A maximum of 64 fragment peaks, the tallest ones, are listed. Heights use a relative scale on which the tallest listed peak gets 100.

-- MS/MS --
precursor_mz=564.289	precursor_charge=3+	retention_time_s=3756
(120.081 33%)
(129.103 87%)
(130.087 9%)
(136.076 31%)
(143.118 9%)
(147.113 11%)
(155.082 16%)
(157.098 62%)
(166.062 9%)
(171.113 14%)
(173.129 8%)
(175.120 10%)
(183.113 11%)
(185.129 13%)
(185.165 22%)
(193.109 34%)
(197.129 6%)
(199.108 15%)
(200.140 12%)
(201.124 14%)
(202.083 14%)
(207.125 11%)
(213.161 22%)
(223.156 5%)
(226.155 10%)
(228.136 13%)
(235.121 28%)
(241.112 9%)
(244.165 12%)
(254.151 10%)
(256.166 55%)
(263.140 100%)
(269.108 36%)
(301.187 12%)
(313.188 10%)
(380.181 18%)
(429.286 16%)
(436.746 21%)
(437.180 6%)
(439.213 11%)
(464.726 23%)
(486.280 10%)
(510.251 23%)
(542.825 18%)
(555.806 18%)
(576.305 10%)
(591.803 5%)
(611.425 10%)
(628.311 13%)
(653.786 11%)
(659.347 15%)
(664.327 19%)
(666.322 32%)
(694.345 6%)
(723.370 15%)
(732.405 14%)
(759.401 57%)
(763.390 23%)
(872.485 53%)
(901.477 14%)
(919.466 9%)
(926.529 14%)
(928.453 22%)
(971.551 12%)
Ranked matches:
* HMGLAPGVPHSDTKPF - probable
Modified residues: none | Matched intensity: 27% | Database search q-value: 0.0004 | Taxon: Nematostella vectensis | Residues the ladder does not order: H1-M2, G3-L4, P6-G7, P9-H10, S11-K14, P15-F16
Ions assigned: 120.081 Imm-F | 241.112 a2 | 254.151 internal PGV | 263.140 y2 | 269.108 b2 | 437.180 internal PHSD | 439.213 b4 | 464.726 y8++ | 510.251 b5 | 664.327 b7 | 666.322 internal PHSDTK | 694.345 y6 | 763.390 b8 | 928.453 y8

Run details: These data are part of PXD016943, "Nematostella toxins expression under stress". Sample source (organism): Nematostella vectensis. Sample details: material: whole polyps (3 females pooled); strain: North Carolina population; treatment: control (20 °C, normal conditions). Protease for the digest: trypsin. How were the spectra acquired? On Q Exactive, using HCD.